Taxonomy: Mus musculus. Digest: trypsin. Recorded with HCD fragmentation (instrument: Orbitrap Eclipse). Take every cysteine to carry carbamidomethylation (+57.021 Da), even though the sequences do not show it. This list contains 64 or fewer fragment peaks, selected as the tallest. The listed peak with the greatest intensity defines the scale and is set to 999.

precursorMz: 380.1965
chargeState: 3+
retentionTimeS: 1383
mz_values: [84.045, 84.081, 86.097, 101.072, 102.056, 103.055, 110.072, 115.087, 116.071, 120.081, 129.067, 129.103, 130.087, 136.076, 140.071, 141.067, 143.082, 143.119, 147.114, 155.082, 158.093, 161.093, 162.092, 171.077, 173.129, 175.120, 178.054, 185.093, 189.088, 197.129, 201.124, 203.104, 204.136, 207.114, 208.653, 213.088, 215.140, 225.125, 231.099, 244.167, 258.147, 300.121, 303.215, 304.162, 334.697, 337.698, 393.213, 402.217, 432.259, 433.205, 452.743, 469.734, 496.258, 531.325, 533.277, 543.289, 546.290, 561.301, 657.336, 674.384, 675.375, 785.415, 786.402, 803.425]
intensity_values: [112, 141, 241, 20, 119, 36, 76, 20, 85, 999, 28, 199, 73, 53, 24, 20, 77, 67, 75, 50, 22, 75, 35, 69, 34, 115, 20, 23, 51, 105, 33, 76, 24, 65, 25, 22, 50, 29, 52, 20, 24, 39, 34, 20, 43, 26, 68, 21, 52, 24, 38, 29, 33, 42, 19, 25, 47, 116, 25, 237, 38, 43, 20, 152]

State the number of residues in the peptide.
The peptide has 9 residues.

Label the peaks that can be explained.
84.045,imm. E-H2O
84.081,imm. K-NH3
86.097,imm. L/I
102.056,imm. E
120.081,imm. F
129.103,y1-H2O
130.087,y1-NH3
147.114,y1
161.093,int. ST-CO
171.077,int. ST-H2O
189.088,int. ST
203.104,int. TE-CO
207.114,a2
213.088,int. TE-H2O
231.099,int. TE
258.147,y2-H2O
337.698,y5^2
393.213,y6-H2O^2
402.217,y6^2
432.259,y3
452.743,y7^2
496.258,y8^2
543.289,y4-H2O
561.301,y4
674.384,y5
785.415,y6-H2O
786.402,y6-NH3
803.425,y6

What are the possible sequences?
FSTELEREK, probability 0.99

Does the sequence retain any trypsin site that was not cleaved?
Total missed: 1 (after R7).